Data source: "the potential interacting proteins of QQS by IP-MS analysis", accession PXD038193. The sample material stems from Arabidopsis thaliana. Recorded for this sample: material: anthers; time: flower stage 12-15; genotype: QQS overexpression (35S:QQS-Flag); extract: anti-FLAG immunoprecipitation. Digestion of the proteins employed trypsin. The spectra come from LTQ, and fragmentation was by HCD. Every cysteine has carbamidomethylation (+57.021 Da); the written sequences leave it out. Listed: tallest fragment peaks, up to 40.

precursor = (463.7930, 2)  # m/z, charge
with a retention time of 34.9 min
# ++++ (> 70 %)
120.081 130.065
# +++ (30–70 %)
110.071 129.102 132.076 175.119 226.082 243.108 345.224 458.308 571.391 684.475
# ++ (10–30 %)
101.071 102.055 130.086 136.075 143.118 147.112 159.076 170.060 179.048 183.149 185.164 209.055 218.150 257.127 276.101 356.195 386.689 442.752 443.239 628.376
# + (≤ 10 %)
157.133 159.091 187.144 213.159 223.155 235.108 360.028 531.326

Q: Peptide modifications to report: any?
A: No modification to report.

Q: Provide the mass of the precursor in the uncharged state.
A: Mass (neutral) 925.571 Da, computed as (m/z − 1.00728) × 2.

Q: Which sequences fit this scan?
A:
#1 NQLLLGIR (99%)

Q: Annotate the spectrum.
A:
175.119 → y1
345.224 → y3
458.308 → y4
571.391 → y5
684.475 → y6
243.108 → b2
356.195 → b3
226.082 → b2-NH3
101.071 → imm Q

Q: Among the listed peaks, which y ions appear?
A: y1, y3, y4, y5 and y6.

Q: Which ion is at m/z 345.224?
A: m/z 345.224 is due to y3, that is, the last 3 residues (GIR), charge 1+.